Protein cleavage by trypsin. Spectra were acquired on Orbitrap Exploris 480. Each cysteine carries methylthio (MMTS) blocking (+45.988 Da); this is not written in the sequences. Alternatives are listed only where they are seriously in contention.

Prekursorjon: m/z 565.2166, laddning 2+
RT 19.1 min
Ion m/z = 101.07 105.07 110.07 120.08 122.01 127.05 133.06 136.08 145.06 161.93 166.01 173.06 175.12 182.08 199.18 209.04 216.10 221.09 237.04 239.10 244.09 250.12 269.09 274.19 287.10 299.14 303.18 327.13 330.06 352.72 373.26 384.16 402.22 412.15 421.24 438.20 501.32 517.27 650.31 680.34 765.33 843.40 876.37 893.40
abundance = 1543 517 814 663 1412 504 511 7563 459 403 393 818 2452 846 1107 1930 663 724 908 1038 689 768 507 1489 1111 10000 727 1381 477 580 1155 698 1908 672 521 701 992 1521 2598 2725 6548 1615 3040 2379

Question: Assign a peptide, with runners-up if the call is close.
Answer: CSQDCQVVR (almost certain)

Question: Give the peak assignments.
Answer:
101.07  imm. Q
122.01  a1
175.12  y1
209.04  a2
237.04  b2
274.19  y2
373.26  y3
438.20  y7-H2O++
501.32  y4
650.31  y5
765.33  y6
876.37  y7-NH3
893.40  y7